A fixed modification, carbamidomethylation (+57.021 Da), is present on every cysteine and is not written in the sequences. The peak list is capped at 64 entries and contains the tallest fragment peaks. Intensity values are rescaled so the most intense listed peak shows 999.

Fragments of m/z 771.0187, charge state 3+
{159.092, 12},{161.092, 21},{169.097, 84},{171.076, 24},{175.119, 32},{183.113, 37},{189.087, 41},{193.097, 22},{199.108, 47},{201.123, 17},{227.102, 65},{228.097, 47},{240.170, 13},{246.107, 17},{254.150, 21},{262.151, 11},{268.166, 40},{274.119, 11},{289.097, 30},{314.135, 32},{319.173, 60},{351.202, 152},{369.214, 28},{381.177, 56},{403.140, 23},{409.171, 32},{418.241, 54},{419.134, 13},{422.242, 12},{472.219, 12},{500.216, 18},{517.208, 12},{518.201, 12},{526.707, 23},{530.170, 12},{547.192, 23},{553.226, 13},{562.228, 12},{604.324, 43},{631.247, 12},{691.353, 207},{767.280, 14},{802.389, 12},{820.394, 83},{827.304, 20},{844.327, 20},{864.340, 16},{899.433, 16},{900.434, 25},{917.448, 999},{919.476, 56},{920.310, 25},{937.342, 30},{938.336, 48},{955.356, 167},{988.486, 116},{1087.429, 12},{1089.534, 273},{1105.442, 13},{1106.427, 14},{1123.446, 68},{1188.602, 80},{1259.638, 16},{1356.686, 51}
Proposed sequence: STGYGSNCQPAVTAPESWVGSR (prob. 99%)
Explained intensity: 86%; Backbone bonds with an ion: 18 of 21; Precursor neutral mass: 2310.034 Da; Residues whose order the peaks leave open: S1-T2, G5-S6, N7-C8
Fragment matches: 159.092 is W immonium, 161.092 is a2, 169.097 is int PA, 171.076 is b2-H2O, 175.119 is y1, 183.113 is int VT-H2O, 189.087 is b2, 199.108 is int PE-CO, 201.123 is int VT, 227.102 is int PE, 228.097 is b3-H2O, 246.107 is b3, 262.151 is y2, 268.166 is int PAV, 274.119 is int SW, 289.097 is int CQ, 314.135 is int PES, 319.173 is y3, 369.214 is int PAVT, 381.177 is a4, 403.140 is int NCQ, 409.171 is b4, 418.241 is y4, 419.134 is int GSNC, 500.216 is int PESW, 553.226 is b6, 604.324 is y5, 691.353 is y6, 802.389 is y7-H2O, 820.394 is y7, 827.304 is b8, 899.433 is y8-H2O, 917.448 is y8, 937.342 is b9-H2O, 938.336 is b9-NH3, 955.356 is b9, 988.486 is y9, 1089.534 is y10, 1105.442 is b11-H2O, 1106.427 is b11-NH3, 1123.446 is b11, 1188.602 is y11, 1259.638 is y12, 1356.686 is y13

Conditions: Organism of origin: Verticillium dahliae JR2. Sample conditions: strain: JR2; material: mycelium; medium: potato dextrose medium; time: 5 days growth; extract: GFP-Trap pull-down eluate. Protease: trypsin. Measurements were performed with Q Exactive HF as the instrument. Charge deconvolution was applied to those fragments whose charge was readable.